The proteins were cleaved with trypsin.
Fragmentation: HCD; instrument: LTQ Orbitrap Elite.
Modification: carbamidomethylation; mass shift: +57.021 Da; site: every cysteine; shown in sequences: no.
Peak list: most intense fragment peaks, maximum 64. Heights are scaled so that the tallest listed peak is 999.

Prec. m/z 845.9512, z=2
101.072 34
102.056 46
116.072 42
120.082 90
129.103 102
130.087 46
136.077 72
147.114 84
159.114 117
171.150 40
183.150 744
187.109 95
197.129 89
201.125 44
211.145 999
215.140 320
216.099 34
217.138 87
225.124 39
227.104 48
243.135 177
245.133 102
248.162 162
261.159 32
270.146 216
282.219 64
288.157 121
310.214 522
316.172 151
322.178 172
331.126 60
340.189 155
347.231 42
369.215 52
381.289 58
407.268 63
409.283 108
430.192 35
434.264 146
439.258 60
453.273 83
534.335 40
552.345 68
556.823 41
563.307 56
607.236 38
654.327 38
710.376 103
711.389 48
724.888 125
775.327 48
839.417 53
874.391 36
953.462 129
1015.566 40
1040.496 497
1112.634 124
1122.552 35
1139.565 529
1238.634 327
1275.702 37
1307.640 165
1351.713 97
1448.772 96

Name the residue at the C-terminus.
Lysine, i.e. K.

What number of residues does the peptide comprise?
15 amino acid residues.

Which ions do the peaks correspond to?
147.114 -> y1+ +K, 248.162 -> y2+ +T, 347.231 -> y3+ +V, 434.264 -> y4+ +S, 563.307 -> y5+ +E, 710.376 -> y6+ +F, 839.417 -> y7+ +E, 953.462 -> y8+ +N, 1040.496 -> y9+ +S, 1139.565 -> y10+ +V, 1238.634 -> y11+ +V, 1351.713 -> y12+ +L, 1448.772 -> y13+ +P, 724.888 -> y13++, 243.135 -> b2+ +EL, 340.189 -> b3+ +P, 453.273 -> b4+ +L, 552.345 -> b5+ +V, 129.103 -> y1-H2O+, 130.087 -> y1-NH3+, 225.124 -> b2-H2O+, 322.178 -> b3-H2O+, 534.335 -> b5-H2O+, 102.056 -> a1+, 215.140 -> a2+, 159.114 -> VS-CO internal, 183.150 -> LP-CO internal, 187.109 -> VS internal, 201.125 -> VT internal, 211.145 -> LP internal, 270.146 -> SVT-H2O internal, 288.157 -> SVT internal, 310.214 -> PLV internal, 331.126 -> SNE internal, 409.283 -> PLVV internal, 120.082 -> immonium F

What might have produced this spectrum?
ELPLVVSNEFESVTK
ID confidence: 99%

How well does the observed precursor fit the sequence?
Calculated m/z: 845.9485; error: +3.2 ppm.

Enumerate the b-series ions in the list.
b2, b3, b4 and b5.

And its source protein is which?
Large ribosomal subunit protein uL4 (RPL4B, A0A1D8PFV1), residues 148 to 162.